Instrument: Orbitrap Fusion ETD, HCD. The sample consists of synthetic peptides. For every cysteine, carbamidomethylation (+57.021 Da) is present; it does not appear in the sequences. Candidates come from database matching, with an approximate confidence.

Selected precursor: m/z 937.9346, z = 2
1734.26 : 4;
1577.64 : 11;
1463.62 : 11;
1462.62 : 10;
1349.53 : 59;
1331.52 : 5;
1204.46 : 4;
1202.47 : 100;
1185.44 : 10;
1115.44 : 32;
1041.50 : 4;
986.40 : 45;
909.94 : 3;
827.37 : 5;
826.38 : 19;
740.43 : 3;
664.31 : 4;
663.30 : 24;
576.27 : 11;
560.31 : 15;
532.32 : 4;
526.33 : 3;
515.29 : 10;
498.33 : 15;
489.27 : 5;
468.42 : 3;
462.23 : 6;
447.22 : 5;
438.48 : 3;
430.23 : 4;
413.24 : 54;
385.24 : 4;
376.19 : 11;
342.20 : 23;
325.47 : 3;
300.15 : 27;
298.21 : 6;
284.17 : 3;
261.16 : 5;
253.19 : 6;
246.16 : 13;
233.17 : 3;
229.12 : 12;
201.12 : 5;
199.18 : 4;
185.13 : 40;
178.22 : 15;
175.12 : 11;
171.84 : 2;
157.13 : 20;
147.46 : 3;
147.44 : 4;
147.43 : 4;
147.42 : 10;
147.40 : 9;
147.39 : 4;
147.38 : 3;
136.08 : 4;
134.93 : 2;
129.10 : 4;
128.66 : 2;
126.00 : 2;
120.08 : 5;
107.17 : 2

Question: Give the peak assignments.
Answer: 175.12 = y1 +R, 246.16 = y2 +A, 462.23 = y4 +SE, 576.27 = y5 +N, 663.30 = y6 +S, 826.38 = y7 +Y, 986.40 = y8 +C, 1115.44 = y9 +E, 1202.47 = y10 +S, 1349.53 = y11 +F, 1462.62 = y12 +L, 1577.64 = y13 +D, 185.13 = b2 +LA, 298.21 = b3 +L, 413.24 = b4 +D, 526.33 = b5 +L, 1185.44 = y10-NH3, 1331.52 = y11-H2O, 157.13 = a2, 385.24 = a4, 498.33 = a5, 201.12 = internal LD-CO, 229.12 = internal LD, 233.17 = internal LF-CO, 261.16 = internal LF, 300.15 = internal ALD, 342.20 = internal LDL, 376.19 = internal DLF, 489.27 = internal LDLF, 120.08 = Imm-F, 136.08 = Imm-Y, 827.37 = y7 iso1, 1463.62 = y12 iso1

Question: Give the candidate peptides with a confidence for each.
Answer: LALDLFSECYSNSEAR (0.99)

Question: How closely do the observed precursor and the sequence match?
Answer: Computed m/z 937.9331, giving +1.6 ppm error.